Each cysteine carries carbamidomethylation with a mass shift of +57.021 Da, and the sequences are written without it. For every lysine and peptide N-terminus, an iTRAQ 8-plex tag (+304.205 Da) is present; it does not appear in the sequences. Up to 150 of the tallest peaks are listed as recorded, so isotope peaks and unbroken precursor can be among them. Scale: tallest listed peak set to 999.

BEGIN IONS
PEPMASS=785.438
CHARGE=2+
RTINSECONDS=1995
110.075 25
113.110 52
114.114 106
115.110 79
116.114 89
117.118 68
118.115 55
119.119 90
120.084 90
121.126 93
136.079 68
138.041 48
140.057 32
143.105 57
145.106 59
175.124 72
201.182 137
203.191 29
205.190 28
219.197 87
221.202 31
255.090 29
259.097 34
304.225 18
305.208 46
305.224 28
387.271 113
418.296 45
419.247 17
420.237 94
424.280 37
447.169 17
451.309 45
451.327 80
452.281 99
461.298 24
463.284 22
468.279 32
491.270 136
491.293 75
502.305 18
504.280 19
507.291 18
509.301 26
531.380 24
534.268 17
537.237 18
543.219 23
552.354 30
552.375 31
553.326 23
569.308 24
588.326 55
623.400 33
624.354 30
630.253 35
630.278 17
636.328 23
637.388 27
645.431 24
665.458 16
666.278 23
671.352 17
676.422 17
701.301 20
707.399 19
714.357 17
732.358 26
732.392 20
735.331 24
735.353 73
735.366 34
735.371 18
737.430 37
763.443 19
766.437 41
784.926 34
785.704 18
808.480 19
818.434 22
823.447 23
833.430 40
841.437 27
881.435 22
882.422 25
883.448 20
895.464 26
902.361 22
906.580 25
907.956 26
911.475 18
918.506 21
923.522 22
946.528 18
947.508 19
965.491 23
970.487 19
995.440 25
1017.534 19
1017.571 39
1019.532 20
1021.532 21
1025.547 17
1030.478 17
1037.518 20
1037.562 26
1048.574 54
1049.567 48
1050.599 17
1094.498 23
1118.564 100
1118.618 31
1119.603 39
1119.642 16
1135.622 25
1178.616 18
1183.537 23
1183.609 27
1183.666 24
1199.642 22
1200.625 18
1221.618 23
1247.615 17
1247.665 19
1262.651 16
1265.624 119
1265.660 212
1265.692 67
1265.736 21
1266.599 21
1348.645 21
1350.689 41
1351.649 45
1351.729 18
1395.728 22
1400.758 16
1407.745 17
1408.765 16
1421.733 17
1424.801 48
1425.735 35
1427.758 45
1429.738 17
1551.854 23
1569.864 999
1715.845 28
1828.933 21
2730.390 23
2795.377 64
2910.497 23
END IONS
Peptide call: FTALTTEDVLR
ID confidence: highly likely
Chemical formula: C63[13C]7H116N17[15N]O22
Bonds covered: 7 of 10
Protein: 3'(2'),5'-bisphosphate nucleotidase (Ahy_B03g062042, A0A444ZSZ3)
Protein positions: 174-184
Observed mass: 1568.861 Da
Order taken from the database: T6-E7, V9-R11
Fragment annotation: y3 (387.27), y4 (502.31), y6 (732.39), y7 (833.43), y8 (946.53), y9 (1017.57), y10 (1118.62), b1 (452.28), b2 (553.33), b3 (624.35), b8 (1183.61), a1 (424.28), tag reporter (113.11), tag reporter (114.11), tag reporter (115.11), tag reporter (116.11), tag reporter (117.12), tag reporter (118.12), tag reporter (119.12)

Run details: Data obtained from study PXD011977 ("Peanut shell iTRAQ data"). Sample: Arachis hypogaea. The proteins were cleaved with trypsin. Instrument for these spectra: TripleTOF 5600.